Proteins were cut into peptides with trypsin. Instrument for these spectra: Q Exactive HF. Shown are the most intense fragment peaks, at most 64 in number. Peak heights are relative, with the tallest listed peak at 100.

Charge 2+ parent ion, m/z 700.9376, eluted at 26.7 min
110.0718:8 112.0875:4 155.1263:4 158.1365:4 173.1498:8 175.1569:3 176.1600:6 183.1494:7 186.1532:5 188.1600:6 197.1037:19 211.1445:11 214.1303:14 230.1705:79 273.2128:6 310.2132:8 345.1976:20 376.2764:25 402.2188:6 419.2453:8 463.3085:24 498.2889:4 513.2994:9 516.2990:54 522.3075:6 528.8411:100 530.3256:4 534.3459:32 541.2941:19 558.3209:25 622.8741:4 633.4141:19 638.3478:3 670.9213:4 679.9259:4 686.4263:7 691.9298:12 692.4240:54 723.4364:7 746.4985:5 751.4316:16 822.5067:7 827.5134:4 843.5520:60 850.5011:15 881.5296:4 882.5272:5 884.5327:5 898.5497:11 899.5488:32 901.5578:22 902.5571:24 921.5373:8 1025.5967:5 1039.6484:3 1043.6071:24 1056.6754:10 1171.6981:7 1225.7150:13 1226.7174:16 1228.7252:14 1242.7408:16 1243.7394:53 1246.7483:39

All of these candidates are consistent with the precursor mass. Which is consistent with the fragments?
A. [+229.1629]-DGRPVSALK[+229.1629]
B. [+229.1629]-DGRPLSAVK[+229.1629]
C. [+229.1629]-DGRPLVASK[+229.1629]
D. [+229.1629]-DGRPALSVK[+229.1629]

C - [+229.1629]-DGRPLVASK[+229.1629].

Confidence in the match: 99%
Labelled peaks:
376.28	y1
463.31	y2
534.35	y3
633.41	y4
746.50	y5
843.55	y6
1056.68	y8
528.84	y8(2+)
345.20	b1
402.22	b2
558.32	b3
1025.60	b8
513.30	b8(2+)
1039.65	y8-NH3
541.29	b3-NH3
638.35	b4-NH3
751.43	b5-NH3
850.50	b6-NH3
921.54	b7-NH3
530.33	a3
691.93	precursor-H2O(2+)
692.42	precursor-NH3(2+)
183.15	internal PL-CO
211.14	internal PL
214.13	internal GR
310.21	internal PLV
112.09	imm. R-NH3
230.17	cleaved tag